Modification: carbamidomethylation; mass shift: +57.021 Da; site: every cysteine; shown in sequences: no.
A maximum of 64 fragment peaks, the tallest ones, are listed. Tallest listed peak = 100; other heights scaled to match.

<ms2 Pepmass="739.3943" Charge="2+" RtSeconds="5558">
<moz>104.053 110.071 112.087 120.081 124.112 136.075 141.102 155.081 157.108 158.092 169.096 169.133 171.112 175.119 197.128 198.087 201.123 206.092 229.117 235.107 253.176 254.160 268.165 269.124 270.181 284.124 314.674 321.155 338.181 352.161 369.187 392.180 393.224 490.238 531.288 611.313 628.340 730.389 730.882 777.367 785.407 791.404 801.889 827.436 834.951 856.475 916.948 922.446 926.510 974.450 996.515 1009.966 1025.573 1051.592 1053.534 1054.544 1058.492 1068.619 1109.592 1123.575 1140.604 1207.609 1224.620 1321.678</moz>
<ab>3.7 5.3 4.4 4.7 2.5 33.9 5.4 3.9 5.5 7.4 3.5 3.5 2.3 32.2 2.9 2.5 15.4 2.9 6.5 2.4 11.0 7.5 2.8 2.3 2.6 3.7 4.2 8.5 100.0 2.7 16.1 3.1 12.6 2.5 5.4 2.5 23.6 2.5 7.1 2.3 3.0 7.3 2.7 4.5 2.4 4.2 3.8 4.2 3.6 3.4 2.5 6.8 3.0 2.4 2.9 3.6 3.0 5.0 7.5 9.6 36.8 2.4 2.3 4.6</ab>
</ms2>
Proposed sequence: RPDLLTMVVDYR
Certainty: very high, 99%
Modified residues: none | Chemical formula: C65H108N18O19S | Calculated mass: 1476.7759 Da | Intensity explained: 65% | Bonds covered: 9 of 11 | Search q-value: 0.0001 | Taxon: Felis catus | Precursor neutral mass: 1476.774 Da
What each peak is: 104.053 [immonium M] | 112.087 [immonium R-NH3] | 136.075 [immonium Y] | 157.108 [y1-H2O+] | 158.092 [y1-NH3+] | 175.119 [y1+] | 201.123 [DL-CO internal] | 229.117 [DL internal] | 254.160 [b2+] | 321.155 [y2-NH3+] | 338.181 [y2+] | 352.161 [b3-NH3+] | 369.187 [b3+] | 730.389 [precursor-H2O++] | 730.882 [precursor-NH3++] | 827.436 [b7+] | 926.510 [b8+] | 996.515 [y8+] | 1025.573 [b9+] | 1109.592 [y9+] | 1123.575 [b10-NH3+] | 1140.604 [b10+] | 1207.609 [y10-NH3+] | 1224.620 [y10+] | 1321.678 [y11+]

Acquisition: The material is from Felis catus. For digestion, trypsin was used. Measured on Q Exactive HF (HCD).